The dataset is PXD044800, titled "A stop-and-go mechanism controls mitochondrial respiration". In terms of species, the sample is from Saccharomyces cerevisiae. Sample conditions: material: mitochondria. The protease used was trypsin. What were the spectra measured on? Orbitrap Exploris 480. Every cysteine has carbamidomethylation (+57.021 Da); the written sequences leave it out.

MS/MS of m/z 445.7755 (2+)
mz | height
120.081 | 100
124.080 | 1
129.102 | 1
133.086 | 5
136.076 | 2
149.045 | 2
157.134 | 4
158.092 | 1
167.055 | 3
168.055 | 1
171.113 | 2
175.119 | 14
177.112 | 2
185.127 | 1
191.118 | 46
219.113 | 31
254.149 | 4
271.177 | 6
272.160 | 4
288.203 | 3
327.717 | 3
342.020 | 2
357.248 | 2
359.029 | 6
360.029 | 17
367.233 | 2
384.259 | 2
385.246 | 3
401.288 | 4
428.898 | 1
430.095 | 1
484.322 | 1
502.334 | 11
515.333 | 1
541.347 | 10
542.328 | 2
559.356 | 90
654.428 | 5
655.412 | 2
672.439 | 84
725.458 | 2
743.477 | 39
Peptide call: FAIGTLIR (99%)
PTMs: none | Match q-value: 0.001 | Peptide ends: one end was not made by the enzyme
Peak annotations:
* 120.081 = F immonium
* 157.134 = AI-CO internal
* 158.092 = y1-NH3
* 171.113 = IG internal
* 175.119 = y1
* 185.127 = AI internal
* 191.118 = a2
* 219.113 = b2
* 254.149 = IGT-H2O internal
* 271.177 = y2-NH3
* 272.160 = IGT internal
* 288.203 = y2
* 327.717 = y6-H2O(2+)
* 384.259 = y3-NH3
* 385.246 = IGTL internal
* 401.288 = y3
* 484.322 = y4-H2O
* 502.334 = y4
* 541.347 = y5-H2O
* 542.328 = y5-NH3
* 559.356 = y5
* 654.428 = y6-H2O
* 655.412 = y6-NH3
* 672.439 = y6
* 743.477 = y7